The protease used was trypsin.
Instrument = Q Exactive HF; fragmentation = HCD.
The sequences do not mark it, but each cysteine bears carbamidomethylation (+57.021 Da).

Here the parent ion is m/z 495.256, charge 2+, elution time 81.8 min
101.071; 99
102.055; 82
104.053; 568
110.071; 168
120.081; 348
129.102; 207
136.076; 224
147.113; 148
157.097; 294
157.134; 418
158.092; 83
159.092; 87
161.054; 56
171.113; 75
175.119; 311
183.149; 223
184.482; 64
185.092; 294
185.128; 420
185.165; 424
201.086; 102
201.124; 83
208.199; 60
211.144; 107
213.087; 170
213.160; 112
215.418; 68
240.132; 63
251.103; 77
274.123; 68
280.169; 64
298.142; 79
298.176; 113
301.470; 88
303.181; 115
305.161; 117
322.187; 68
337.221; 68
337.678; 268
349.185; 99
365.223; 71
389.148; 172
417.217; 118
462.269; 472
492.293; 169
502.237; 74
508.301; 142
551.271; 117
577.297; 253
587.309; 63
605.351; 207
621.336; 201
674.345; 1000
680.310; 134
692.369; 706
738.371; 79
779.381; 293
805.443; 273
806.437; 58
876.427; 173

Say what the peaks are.
674.345 y(6)
104.053 immonium M
462.269 y(4)
185.128 b(2)
157.134 a(2)
175.119 y(1)
337.678 y(6)++
577.297 y(5)
876.427 y(8)
349.185 y(3)
158.092 y(1)-NH3

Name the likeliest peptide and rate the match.
LAMPDLSSR
Posterior probability: 99%

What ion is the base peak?
You are looking at y(6) at m/z 674.345, which corresponds to the last 6 residues (PDLSSR), charge 1+.

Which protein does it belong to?
Coiled-coil domain-containing protein 22 (CCDC22, A0A8D1UY53), residues 305 to 313 (shared; other genes: 6).

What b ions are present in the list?
b2.